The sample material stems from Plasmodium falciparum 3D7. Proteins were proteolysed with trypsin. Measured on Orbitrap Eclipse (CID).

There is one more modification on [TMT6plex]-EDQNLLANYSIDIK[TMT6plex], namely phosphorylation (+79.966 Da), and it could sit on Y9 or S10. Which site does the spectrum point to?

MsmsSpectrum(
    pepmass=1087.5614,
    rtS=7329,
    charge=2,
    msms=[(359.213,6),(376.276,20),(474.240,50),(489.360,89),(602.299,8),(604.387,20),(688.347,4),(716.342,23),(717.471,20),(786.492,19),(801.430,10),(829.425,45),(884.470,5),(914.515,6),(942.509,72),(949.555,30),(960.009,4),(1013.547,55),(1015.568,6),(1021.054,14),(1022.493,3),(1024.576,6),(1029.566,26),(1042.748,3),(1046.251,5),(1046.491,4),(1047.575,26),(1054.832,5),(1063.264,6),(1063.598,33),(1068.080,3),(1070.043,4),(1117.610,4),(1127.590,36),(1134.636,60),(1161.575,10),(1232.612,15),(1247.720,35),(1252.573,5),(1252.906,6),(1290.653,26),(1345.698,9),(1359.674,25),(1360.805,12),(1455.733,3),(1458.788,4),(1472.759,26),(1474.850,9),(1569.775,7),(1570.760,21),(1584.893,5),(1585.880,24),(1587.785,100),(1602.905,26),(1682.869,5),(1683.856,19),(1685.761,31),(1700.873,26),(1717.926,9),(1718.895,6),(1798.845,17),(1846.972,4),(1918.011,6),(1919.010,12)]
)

Supporting ion data: y(5) at 884.470 and b(9) at 1290.653. Fit: S10, not Y9. It is on S10, making the peptide [TMT6plex]-EDQNLLANYS[Phospho]IDIK[TMT6plex].

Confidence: 99%
Fragment ions: 359.21 b(1); 376.28 y(1); 474.24 b(2); 489.36 y(2); 602.30 b(3); 604.39 y(3); 688.35 a(4); 716.34 b(4); 717.47 y(4); 786.49 y(5)-H3PO4; 801.43 a(5); 829.43 b(5); 884.47 y(5); 914.52 a(6); 942.51 b(6); 949.56 y(6)-H3PO4; 1013.55 b(7); 1063.60 y(7)-H3PO4; 1127.59 b(8); 1134.64 y(8)-H3PO4; 1161.58 y(7); 1232.61 y(8); 1247.72 y(9)-H3PO4; 1290.65 b(9); 1345.70 y(9); 1359.67 b(10)-H3PO4; 1360.81 y(10)-H3PO4; 1458.79 y(10); 1472.76 b(11)-H3PO4; 1474.85 y(11)-H3PO4; 1587.79 b(12)-H3PO4; 1602.91 y(12)-H3PO4; 1682.87 y(12)-H2O; 1683.86 y(12)-NH3; 1685.76 b(12); 1700.87 y(12); 1717.93 y(13)-H3PO4; 1798.85 b(13)